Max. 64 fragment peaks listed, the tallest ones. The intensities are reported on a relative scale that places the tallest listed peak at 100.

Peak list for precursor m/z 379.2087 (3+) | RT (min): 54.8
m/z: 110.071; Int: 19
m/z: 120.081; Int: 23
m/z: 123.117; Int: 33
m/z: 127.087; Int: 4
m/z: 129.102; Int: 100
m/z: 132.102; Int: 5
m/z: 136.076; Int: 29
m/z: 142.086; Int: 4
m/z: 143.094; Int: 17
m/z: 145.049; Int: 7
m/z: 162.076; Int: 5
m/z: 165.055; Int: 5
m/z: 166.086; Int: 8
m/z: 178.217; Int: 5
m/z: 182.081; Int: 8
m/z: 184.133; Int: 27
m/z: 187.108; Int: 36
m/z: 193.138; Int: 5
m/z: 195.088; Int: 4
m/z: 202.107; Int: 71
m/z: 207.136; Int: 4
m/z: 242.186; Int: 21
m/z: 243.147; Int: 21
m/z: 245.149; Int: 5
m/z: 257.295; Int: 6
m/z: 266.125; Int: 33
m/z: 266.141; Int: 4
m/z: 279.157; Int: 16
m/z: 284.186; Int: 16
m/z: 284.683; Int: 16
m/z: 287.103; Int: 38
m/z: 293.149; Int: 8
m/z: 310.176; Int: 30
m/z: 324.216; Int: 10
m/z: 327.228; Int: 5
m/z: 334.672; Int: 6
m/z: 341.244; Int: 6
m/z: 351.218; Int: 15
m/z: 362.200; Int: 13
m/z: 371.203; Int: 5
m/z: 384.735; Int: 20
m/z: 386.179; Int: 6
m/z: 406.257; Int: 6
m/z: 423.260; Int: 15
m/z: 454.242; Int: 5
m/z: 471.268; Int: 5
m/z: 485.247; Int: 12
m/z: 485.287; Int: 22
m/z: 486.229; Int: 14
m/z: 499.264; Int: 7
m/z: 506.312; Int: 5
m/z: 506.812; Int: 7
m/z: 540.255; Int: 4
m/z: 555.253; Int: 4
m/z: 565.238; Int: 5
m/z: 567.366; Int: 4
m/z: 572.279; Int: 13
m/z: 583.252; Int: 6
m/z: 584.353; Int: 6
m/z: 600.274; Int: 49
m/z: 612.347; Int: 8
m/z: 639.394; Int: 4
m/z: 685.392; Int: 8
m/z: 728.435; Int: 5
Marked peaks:
m/z 182.081: y1
m/z 310.176: y2
m/z 423.260: y3
m/z 371.203: b3
m/z 486.229: b4
m/z 600.274: b5
m/z 293.149: y2-17
m/z 583.252: b5-17
m/z 187.108: a2
m/z 572.279: a5
m/z 386.179: internal RDN
m/z 485.247: internal VRDN
m/z 499.264: internal RDNI
m/z 136.076: Y immonium
Potential peptides:
- DVRDNILKY 99%
PTMs: none; Elemental formula: C50H82N14O16; Calculated monoisotopic mass: 1134.6033 Da; Share of listed intensity explained: 25%; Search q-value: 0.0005; Order not fixed by the main ion series: D1-R3

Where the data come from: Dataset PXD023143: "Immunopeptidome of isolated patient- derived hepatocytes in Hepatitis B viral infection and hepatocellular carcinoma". The material is from Homo sapiens. Sample conditions: extract: HLA-I bound peptides (immunoprecipitation). Proteolytic digestion was not part of the sample preparation. Peptides were fragmented with HCD and the spectra were recorded on Orbitrap Fusion Lumos.